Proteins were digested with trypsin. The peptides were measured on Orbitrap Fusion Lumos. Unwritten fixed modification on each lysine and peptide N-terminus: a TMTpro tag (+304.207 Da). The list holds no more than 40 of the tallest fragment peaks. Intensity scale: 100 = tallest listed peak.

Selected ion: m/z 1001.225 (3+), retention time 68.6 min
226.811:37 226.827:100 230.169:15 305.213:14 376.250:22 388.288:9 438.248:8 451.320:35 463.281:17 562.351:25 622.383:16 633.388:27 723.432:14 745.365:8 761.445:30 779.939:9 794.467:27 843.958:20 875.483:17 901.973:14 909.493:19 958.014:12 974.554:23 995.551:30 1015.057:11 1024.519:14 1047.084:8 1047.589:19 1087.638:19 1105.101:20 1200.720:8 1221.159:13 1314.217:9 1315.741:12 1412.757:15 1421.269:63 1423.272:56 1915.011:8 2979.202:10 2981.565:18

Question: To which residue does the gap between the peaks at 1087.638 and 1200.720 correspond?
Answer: Subtraction gives 113.082, which matches the residue mass of leucine or isoleucine (L/I) (113.084).

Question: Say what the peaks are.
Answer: 451.320 y1 +K, 622.383 y3 +GN, 723.432 y4 +T, 794.467 y5 +A, 909.493 y6 +D, 1024.519 y7 +D, 843.958 y10++ +ETK, 1915.011 y12 +LN[Deamidated], 958.014 y12++, 376.250 b1 +A, 463.281 b2 +S, 562.351 b3 +V, 633.388 b4 +A, 761.445 b5 +Q, 875.483 b6 +N, 974.554 b7 +V, 1087.638 b8 +I, 1200.720 b9 +L, 1315.741 b10 +N[Deamidated], 1047.084 b14++, 995.551 precursor-NH3+++, 305.213 tag ion, 1047.589 b14++ iso1

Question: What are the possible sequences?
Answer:
* ASVAQNVILN[Deamidated]ETKDDATGNK (99%)

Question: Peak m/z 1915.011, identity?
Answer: The signal at m/z 1915.011 corresponds to y12, namely the last 12 residues (LNETKDDATGNK), charge 1+.

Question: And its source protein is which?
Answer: Major outer membrane protein (Bd0427, Q6MQN4), residues 286 to 305.

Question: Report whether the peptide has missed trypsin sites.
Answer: No cut occurred after K13, so the count is 1.

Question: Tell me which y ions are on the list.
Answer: y1, y3, y4, y5, y6, y7, y10 and y12.